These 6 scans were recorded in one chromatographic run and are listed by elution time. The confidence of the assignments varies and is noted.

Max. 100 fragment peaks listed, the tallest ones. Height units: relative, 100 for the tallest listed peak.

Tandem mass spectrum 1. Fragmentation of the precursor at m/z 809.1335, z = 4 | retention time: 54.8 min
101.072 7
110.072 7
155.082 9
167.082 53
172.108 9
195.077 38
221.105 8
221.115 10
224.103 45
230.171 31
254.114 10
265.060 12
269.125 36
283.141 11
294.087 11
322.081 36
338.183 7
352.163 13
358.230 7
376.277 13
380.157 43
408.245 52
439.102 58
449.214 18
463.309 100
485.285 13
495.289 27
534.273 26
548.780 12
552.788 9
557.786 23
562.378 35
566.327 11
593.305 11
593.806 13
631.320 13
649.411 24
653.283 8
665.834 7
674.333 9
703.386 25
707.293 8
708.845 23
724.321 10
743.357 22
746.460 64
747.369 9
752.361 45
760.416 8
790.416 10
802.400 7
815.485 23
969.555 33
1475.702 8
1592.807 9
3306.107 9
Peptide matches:
* (+229.16)-GAHAHSGPTS(+79.97)AGSSSVPSPGQPGS(+79.97)PSVSK(+229.16)	tentative
* (+229.16)-GAHAHSGPT(+79.97)SAGSSSVPSPGQPGS(+79.97)PSVSK(+229.16)	tentative
* (+229.16)-GAHAHS(+79.97)GPTSAGSSSVPSPGQPGS(+79.97)PSVSK(+229.16)	speculative
Peak labels (first sequence): {"y2": 463.309, "y5": 746.460, "y6-H3PO4²⁺": 408.245, "b15-H3PO4²⁺": 752.361, "internal PGS(+79.97)": 322.081, "y3": 562.378, "y8-H3PO4": 969.555, "whole tag": 230.171, "b3": 495.289, "y8²⁺": 534.273, "b5": 703.386, "y4": 649.411, "b10-H3PO4²⁺": 557.786, "y6-H3PO4": 815.485, "b14-H3PO4²⁺": 708.845, "y1": 376.277, "y8-H3PO4²⁺": 485.285, "b11-H3PO4²⁺ M+1": 593.806, "internal S(+79.97)P": 265.060, "b4": 566.327, "b11-H3PO4²⁺": 593.305, "internal PGQ": 283.141, "b6": 790.416, "internal GP": 155.082, "b2": 358.230, "immonium Q": 101.072, "immonium H": 110.072}

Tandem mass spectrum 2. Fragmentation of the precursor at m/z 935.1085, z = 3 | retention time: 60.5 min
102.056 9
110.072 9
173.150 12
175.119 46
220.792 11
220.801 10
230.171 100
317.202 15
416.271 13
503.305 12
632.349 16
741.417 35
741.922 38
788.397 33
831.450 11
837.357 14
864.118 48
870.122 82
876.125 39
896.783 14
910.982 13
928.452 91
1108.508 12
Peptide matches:
* (+229.16)-SVSESS(+79.97)PGDS(+79.97)PVK(+229.16)PPEGSSGAAR	tentative
* (+229.16)-SVSES(+79.97)SPGDS(+79.97)PVK(+229.16)PPEGSSGAAR	speculative
Peak labels (first sequence): {"whole tag": 230.171, "y10": 928.452, "y1": 175.119, "y13²⁺ M+1": 741.922, "y13²⁺": 741.417, "b6-H3PO4": 788.397, "b4": 632.349, "b1": 317.202, "b2": 416.271, "b3": 503.305, "immonium E": 102.056}

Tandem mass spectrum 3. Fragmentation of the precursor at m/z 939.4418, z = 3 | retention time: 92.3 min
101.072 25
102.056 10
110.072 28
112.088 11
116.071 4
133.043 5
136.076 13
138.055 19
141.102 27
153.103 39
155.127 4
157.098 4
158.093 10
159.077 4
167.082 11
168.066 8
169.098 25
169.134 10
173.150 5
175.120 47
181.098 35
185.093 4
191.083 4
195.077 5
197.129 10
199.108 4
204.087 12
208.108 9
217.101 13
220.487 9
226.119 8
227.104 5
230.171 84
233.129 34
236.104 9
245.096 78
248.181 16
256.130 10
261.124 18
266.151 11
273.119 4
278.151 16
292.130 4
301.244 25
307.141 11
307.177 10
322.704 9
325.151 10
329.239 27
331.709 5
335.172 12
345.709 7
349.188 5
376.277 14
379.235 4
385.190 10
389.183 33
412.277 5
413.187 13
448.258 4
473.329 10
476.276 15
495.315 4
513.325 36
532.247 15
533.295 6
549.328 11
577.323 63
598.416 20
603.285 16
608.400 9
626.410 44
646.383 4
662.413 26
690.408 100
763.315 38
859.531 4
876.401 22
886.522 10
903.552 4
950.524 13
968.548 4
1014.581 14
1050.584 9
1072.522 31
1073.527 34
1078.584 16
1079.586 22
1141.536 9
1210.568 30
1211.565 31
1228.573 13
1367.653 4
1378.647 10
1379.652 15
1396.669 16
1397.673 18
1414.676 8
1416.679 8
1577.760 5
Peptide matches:
* (+229.16)-VM(+15.99)TIPYQPM(+15.99)PASS(+79.97)PVIC(+57.02)AGGQDR	good
* (+229.16)-VM(+15.99)TIPYQPM(+15.99)PAS(+79.97)SPVIC(+57.02)AGGQDR	speculative
Peak labels (first sequence): {"b4": 690.408, "whole tag": 230.171, "b3": 577.323, "y1": 175.120, "b4-CH4SO": 626.410, "y7": 763.315, "b3-CH4SO": 513.325, "y10 M+1": 1073.527, "internal PYQ": 389.183, "y10": 1072.522, "b1": 329.239, "a4": 662.413, "a1": 301.244, "immonium Q": 101.072, "y8": 876.401, "b7 M+1": 1079.586, "y14-H3PO4 M+1": 1397.673, "y6": 603.285, "y14-H3PO4": 1396.669, "b7": 1078.584, "y5": 532.247, "b2": 476.276, "b7-CH4SO": 1014.581, "immonium Y": 136.076, "internal PM(+15.99)PA": 413.187, "b6": 950.524, "y12-H3PO4": 1228.573, "a3": 549.328, "immonium R-NH3": 112.088, "internal PAS": 256.130, "b6-CH4SO": 886.522, "y1-NH3": 158.093, "a7": 1050.584, "y11-H3PO4": 1141.536, "b2-CH4SO": 412.277, "immonium C(cam)": 133.043, "y2-NH3": 273.119}

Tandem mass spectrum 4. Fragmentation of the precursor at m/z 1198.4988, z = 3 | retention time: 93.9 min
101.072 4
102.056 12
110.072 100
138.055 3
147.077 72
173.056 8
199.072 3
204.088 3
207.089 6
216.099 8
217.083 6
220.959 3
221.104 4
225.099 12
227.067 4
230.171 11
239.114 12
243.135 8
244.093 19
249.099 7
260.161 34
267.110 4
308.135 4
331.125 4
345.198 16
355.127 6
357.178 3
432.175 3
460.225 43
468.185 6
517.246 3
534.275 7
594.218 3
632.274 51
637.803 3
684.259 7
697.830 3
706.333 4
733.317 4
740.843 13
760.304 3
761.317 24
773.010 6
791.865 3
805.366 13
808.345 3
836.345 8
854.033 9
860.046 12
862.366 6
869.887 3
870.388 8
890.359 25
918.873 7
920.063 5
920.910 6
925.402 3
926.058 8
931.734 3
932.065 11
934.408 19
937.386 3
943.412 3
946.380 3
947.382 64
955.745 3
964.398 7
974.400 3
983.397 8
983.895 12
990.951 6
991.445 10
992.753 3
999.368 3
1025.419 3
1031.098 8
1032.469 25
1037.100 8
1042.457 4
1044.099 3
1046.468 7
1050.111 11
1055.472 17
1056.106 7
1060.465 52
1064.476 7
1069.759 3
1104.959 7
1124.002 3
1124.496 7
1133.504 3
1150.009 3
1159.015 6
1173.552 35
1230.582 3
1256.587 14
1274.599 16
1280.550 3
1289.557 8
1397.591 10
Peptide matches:
* (+229.16)-DDGDEEGLLTHS(+79.97)EEELEHSQDTDAEDGALQ	firm
Peak labels: {"immonium H": 110.072, "y1": 147.077, "b7": 947.382, "b8": 1060.465, "b4": 632.274, "b2": 460.225, "b9": 1173.552, "y2": 260.161, "b6": 890.359, "a8": 1032.469, "b5": 761.317, "b15-H3PO4²⁺": 934.408, "internal QD": 244.093, "b17-H3PO4²⁺": 1055.472, "b1": 345.198, "b10": 1274.599, "b10-H2O": 1256.587, "b13-H3PO4²⁺": 805.366, "b12-H3PO4²⁺": 740.843, "immonium E": 102.056, "internal HS": 225.099, "internal TH": 239.114, "b15²⁺ M+1": 983.895, "whole tag": 230.171, "b16-H3PO4²⁺ M+1": 991.445, "b15²⁺": 983.397, "y2-NH3": 243.135, "internal DG": 173.056, "internal SQ": 216.099, "internal EH-H2O": 249.099, "b14²⁺": 918.873, "b18-H3PO4²⁺ M+1": 1124.496, "internal HS-H2O": 207.089, "b16-H3PO4²⁺": 990.951, "internal HSQD": 468.185, "a6": 862.366, "internal DT": 217.083, "internal TH-H2O": 221.104, "immonium Q": 101.072, "b8-H2O": 1042.457, "b11²⁺": 706.333, "internal EH": 267.110, "internal SQD": 331.125, "b3": 517.246, "b18-H3PO4²⁺": 1124.002, "internal DT-H2O": 199.072, "internal DGAL": 357.178, "b14-H3PO4²⁺": 869.887, "internal SQDT": 432.175}

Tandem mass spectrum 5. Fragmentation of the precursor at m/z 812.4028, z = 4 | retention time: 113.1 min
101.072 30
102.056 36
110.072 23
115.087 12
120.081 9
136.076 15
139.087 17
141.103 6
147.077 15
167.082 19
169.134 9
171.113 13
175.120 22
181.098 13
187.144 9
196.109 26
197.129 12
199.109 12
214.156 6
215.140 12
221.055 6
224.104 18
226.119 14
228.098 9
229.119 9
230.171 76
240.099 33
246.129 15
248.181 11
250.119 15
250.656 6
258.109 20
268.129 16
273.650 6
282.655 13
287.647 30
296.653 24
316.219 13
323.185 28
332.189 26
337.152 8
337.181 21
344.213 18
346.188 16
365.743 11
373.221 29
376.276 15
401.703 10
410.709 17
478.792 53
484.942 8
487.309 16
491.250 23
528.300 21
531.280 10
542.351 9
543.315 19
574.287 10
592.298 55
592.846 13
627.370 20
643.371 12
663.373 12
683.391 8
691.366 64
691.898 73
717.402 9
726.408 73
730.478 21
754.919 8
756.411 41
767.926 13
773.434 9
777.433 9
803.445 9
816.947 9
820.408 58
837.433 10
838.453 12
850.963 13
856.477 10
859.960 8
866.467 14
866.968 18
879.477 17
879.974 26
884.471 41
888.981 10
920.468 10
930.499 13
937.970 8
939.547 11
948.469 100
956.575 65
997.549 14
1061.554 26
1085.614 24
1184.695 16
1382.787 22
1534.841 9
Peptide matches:
* (+229.16)-NM(+15.99)TVEQLLTGS(+79.97)PTS(+79.97)PTVEPEK(+229.16)PTR	fair
* (+229.16)-NM(+15.99)TVEQLLTGSPT(+79.97)S(+79.97)PTVEPEK(+229.16)PTR	speculative
* (+229.16)-NM(+15.99)TVEQLLT(+79.97)GSPTS(+79.97)PTVEPEK(+229.16)PTR	speculative
Peak labels (first sequence): {"b6": 948.469, "whole tag": 230.171, "y10²⁺": 691.898, "y11-H3PO4²⁺": 726.408, "y6": 956.575, "b4": 691.366, "b5": 820.408, "b3": 592.298, "y6²⁺": 478.792, "b5-CH4SO": 756.411, "b6-CH4SO": 884.471, "immonium E": 102.056, "internal EQ-H2O": 240.099, "immonium Q": 101.072, "y3": 373.221, "b7": 1061.554, "y7": 1085.614, "b2": 491.250, "y1": 175.120, "y10": 1382.787, "b3-CH4SO": 528.300, "y4": 730.478, "internal EQ": 258.109, "b4-CH4SO": 627.370, "y7²⁺": 543.315, "b1": 344.213, "y8": 1184.695, "internal EK(+229.16)": 487.309, "b7-CH4SO": 997.549, "a1": 316.219, "y8²⁺": 592.846, "internal PT-CO": 171.113, "internal PT-H2O": 181.098, "a4": 663.373, "internal PT": 199.109, "internal LT-H2O": 197.129, "internal LT": 215.140, "y9²⁺": 643.371, "y6-NH3": 939.547, "y4²⁺": 365.743, "b3-H2O": 574.287, "a6": 920.468, "internal VE": 229.119, "internal LT-CO": 187.144, "y10-NH3²⁺": 683.391}

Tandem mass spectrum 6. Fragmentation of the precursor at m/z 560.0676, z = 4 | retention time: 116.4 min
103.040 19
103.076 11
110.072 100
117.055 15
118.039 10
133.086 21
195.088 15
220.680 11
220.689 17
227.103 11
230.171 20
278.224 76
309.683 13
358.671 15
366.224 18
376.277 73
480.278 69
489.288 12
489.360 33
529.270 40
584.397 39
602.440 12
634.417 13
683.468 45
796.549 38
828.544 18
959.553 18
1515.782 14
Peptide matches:
* (+229.16)-RYS(+79.97)LIDPASPPELLK(+229.16)	firm
Peak labels: {"y1": 376.277, "b6-H3PO4²⁺": 480.278, "b6²⁺": 529.270, "y2": 489.360, "whole tag": 230.171, "b4-H3PO4²⁺": 366.224, "y5": 828.544, "b6-H3PO4": 959.553, "b3²⁺": 358.671, "b3-H3PO4²⁺": 309.683, "y3": 602.440}

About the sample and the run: Derived from Mus musculus. Urea lysis, trypsin digestion, TMT 6/10-plex labelling, pTyr IP plus IMAC, pSer/pThr motif IP, high-pH fractionation, Fe-NTA; nanoLC-MS/MS on Q Exactive Plus/HF-X Orbitrap, HCD. Proteolysis was carried out with trypsin. Fragmentation mode: HCD.